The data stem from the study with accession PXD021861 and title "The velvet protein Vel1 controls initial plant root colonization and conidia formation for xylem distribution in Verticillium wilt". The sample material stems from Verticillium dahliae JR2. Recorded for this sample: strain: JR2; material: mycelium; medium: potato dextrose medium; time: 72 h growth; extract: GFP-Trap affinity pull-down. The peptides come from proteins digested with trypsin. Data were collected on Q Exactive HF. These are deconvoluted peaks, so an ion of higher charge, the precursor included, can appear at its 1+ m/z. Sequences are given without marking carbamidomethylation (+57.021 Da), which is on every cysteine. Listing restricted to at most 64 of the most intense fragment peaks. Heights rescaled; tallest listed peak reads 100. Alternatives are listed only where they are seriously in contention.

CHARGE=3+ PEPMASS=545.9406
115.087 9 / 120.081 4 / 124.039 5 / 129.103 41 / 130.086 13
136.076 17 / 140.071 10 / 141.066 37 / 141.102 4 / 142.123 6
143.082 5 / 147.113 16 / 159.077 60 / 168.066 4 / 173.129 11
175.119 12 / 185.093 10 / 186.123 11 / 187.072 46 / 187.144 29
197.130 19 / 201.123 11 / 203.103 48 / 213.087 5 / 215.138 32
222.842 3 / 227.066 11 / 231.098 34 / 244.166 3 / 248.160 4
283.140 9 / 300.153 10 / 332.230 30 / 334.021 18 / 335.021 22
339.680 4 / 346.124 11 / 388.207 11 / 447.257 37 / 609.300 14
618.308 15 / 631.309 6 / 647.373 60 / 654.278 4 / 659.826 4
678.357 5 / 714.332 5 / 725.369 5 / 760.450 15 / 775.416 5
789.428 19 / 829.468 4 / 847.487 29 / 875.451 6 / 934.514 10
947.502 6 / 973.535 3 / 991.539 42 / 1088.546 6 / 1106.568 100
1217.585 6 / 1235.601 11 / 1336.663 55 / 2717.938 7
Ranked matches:
* GEITEDGSSLTVN[Deamidated]GKK: 99%
Mods: deamidation on N13 | Chemical formula: C67H114N18O29 | Mass error: +0.0 ppm | Explained intensity: 76% | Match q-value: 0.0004 | Order taken from the database: G1-E2, T11-V12, G14-K15
Fragment ions: {"y1 +K": 147.113, "y3 +GK": 332.230, "y4 +N[Deamidated]": 447.257, "y6 +TV": 647.373, "y7 +L": 760.450, "y8 +S": 847.487, "y9 +S": 934.514, "y10 +G": 991.539, "y11 +D": 1106.568, "y12 +E": 1235.601, "y12^2": 618.308, "y13 +T": 1336.663, "y14^2 +I": 725.369, "b2 +GE": 187.072, "b3 +I": 300.153, "y1-18": 129.103, "y1-17": 130.086, "y8-18": 829.468, "y10-18": 973.535, "y11-18": 1088.546, "y12-18": 1217.585, "y12-18^2": 609.300, "y13-18^2": 659.826, "a2": 159.077, "internal SL-28": 173.129, "internal GK": 186.123, "internal IT-28": 187.144, "internal IT-18": 197.130, "internal SL": 201.123, "internal TE-28": 203.103, "internal TE-18": 213.087, "internal IT": 215.138, "internal TE": 231.098, "internal TED": 346.124}